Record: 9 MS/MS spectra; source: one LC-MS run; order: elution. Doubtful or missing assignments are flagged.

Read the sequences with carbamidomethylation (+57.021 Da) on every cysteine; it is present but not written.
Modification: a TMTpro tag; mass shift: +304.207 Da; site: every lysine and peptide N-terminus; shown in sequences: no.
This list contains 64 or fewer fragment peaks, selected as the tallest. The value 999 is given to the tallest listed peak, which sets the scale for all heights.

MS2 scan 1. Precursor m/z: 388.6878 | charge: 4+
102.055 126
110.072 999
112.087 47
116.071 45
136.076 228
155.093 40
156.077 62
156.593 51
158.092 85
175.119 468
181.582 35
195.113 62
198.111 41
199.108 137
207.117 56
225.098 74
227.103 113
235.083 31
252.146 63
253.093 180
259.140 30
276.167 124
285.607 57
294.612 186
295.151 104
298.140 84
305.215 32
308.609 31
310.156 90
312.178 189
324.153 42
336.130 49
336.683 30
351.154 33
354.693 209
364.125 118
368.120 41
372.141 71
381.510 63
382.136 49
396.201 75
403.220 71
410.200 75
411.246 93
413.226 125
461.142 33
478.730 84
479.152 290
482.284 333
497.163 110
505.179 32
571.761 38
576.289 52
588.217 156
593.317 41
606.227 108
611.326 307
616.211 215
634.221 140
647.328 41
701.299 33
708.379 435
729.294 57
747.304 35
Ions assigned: -
Interpretation: unidentified

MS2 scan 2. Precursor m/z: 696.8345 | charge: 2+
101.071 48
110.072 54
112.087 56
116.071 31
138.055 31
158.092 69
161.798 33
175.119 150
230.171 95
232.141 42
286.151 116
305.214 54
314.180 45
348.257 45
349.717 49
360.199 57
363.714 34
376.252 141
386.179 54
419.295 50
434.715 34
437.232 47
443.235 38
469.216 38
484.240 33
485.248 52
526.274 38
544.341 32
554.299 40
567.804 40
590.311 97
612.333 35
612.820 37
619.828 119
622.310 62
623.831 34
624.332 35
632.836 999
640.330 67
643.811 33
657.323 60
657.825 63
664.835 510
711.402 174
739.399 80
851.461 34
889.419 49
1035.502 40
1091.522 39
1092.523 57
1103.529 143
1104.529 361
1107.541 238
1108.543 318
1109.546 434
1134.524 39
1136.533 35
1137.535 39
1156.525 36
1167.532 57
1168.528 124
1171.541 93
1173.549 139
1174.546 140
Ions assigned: -
Interpretation: no reliable match

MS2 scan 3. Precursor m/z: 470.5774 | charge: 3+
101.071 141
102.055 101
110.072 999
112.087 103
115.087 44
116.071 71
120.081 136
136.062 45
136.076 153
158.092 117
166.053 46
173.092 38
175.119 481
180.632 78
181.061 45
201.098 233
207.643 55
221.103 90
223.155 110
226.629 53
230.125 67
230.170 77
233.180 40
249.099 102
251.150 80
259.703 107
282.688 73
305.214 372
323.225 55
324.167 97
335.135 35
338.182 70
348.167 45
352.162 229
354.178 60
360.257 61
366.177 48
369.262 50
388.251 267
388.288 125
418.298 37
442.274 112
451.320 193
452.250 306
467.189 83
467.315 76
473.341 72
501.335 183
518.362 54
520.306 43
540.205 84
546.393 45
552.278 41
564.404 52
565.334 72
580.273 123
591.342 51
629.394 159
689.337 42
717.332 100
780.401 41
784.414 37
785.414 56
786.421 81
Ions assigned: -
Interpretation: not identified

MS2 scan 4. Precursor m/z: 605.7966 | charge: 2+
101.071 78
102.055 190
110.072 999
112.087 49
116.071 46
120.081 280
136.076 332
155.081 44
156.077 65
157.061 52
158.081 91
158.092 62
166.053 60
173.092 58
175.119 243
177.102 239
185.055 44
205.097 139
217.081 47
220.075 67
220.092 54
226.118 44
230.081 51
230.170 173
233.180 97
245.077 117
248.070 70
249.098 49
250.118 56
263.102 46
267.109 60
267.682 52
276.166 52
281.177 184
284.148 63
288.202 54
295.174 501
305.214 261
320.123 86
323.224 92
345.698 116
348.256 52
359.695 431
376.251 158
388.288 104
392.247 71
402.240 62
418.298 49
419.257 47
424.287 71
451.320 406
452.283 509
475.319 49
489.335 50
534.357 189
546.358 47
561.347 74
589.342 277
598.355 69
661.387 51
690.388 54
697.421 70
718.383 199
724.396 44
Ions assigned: -
Interpretation: none found

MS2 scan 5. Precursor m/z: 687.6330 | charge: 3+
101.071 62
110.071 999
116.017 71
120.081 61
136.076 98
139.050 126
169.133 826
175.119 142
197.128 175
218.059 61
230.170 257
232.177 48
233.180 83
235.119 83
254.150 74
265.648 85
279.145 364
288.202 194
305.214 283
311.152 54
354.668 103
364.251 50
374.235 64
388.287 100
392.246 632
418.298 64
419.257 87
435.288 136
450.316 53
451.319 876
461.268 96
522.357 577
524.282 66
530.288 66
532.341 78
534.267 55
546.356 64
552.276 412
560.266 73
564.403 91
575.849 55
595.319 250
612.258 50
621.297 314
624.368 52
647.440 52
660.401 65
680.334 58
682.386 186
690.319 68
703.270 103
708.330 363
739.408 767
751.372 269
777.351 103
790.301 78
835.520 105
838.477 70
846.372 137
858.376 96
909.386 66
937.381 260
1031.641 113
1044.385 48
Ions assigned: -
Interpretation: unassigned

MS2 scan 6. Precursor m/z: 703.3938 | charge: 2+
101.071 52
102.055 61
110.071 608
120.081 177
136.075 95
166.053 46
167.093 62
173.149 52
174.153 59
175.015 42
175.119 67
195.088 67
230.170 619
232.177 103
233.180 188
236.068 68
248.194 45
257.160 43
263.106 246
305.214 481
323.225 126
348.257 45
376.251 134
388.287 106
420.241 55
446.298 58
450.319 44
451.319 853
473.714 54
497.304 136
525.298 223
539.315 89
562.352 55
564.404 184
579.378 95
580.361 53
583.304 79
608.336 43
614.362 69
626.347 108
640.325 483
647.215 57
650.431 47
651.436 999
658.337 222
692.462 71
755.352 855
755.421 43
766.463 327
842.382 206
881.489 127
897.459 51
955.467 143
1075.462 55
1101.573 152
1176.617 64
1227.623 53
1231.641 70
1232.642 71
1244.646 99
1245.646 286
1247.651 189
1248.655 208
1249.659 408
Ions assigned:
651.436 y3
755.352 b4
451.319 y1
640.325 b3
305.214 tag ion
766.463 y4
525.298 b2
955.467 b6
497.304 a2
881.489 y5
136.075 Imm-Y
Interpretation: GYDDVTK
P(correct): 25%
Next best: none found

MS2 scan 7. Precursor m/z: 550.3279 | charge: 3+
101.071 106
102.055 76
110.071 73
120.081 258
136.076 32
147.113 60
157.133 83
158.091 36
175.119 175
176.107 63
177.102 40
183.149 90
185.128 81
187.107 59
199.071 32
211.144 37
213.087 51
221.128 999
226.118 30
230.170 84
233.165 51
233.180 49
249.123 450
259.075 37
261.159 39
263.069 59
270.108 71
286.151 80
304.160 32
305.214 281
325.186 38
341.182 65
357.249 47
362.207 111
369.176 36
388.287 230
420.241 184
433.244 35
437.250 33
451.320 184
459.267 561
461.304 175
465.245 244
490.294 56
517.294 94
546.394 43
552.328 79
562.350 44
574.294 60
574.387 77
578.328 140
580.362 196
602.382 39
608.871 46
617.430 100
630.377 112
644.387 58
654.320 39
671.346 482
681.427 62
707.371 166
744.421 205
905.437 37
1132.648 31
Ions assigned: -
Interpretation: no confident match

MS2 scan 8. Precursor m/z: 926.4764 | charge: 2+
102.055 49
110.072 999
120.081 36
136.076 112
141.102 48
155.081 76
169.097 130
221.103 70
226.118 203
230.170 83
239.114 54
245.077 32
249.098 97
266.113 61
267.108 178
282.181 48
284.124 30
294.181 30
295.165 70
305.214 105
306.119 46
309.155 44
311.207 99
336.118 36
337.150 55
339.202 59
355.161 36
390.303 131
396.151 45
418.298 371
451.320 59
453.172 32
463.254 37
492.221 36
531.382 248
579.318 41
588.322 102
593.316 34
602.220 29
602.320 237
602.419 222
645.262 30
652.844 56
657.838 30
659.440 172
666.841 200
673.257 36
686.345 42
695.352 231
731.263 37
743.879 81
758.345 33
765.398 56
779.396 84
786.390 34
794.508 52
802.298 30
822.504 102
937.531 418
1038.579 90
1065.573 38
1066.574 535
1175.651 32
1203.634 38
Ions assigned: -
Interpretation: unassigned

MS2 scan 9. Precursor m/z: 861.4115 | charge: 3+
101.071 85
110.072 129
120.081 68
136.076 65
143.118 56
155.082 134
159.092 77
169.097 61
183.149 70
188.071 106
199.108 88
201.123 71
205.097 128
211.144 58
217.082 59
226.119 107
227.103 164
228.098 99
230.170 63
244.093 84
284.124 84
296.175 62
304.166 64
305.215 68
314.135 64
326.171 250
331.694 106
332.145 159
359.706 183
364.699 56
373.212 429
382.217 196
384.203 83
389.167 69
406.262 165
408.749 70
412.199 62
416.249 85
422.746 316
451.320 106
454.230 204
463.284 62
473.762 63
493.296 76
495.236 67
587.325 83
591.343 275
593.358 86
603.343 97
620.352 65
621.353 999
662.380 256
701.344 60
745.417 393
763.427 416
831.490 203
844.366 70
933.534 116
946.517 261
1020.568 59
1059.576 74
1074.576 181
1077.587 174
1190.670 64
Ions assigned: -
Interpretation: none found

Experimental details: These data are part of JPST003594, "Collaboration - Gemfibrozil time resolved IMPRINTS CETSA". Sample species: Homo sapiens. Recorded for this sample: strain: PC3; fraction: 7. The sample was digested using trypsin. Run on Q Exactive, fragmented with HCD.